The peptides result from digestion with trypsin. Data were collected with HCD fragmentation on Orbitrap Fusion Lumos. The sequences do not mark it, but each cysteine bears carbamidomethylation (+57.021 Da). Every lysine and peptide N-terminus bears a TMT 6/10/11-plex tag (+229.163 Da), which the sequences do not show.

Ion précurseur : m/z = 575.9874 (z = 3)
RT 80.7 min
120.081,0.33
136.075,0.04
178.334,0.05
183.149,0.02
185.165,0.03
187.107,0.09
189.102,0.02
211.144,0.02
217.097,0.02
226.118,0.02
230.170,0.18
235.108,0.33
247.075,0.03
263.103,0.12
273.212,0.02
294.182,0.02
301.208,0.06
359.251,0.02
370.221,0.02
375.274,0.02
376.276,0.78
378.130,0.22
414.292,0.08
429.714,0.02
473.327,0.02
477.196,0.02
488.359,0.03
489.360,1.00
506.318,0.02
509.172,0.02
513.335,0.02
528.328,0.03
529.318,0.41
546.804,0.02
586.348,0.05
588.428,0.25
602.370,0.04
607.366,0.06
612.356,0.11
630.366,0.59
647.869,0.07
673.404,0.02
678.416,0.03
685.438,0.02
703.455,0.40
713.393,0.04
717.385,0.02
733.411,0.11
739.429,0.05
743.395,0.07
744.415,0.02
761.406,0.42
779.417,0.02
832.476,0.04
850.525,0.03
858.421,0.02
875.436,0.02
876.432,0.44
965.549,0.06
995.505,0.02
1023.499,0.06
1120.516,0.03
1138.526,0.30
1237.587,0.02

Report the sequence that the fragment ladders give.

Converting the precursor at m/z 575.9874 (3+) to neutral mass gives 1724.940 Da.

Series: y; read from: C-terminus; start: water plus a proton (19.018):
y1 376.276: +357.258 = K(+229.16)
y2 489.360: +113.084 = L/I
y3 588.428: +99.068 = V
y4 703.455: +115.027 = D
y5 850.525: +147.070 = F
y6 965.549: +115.024 = a mass that would fit D
End of the y ladder to MH+: 760.40 = a gap (residues unknown)

Here is the b series, read from the N-terminus and starting from a proton (1.007):
b1 301.208: +300.201 = A with the terminal +229.16
b2 414.292: +113.084 = L/I
b3 529.318: +115.026 = D
b4 630.366: +101.048 = T
b5 761.406: +131.040 = M
b6 876.432: +115.026 = a mass that would fit D
b7 1023.499: +147.067 = F
b8 1138.526: +115.027 = D
b9 1237.587: +99.061 = V
Beyond the last b ion, up to the whole peptide (MH+, less water): 470.35 = possibly K(+229.16) + L/I (order not shown)

From these steps alone: ALDTM[115.026 Da]FDVLK. Any L could be I.

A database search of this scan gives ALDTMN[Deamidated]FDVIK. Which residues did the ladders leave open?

The gap of 115.026 is N[Deamidated], calculated 115.027.
Peptide mass: 1724.942 Da (calculated).

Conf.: 0.99
Labelled peaks: y1 376.276, y2 489.360, y3 588.428, y4 703.455, y5 850.525, y6 965.549, b1 301.208, b2 414.292, b3 529.318, b4 630.366, b5 761.406, b6 876.432, b7 1023.499, b8 1138.526, b9 1237.587, y1-NH3 359.251, b4-H2O 612.356, b5-H2O 743.395, b6-H2O 858.421, b8-H2O 1120.516, a1 273.212, a4 602.370, a5 733.411, a7 995.505, internal N[Deamidated]F-CO 235.108, internal MN[Deamidated] 247.075, internal N[Deamidated]F 263.103, internal N[Deamidated]FD 378.130, internal N[Deamidated]FDV 477.196, internal MN[Deamidated]FD 509.172, Imm-F 120.081, tag ion 230.170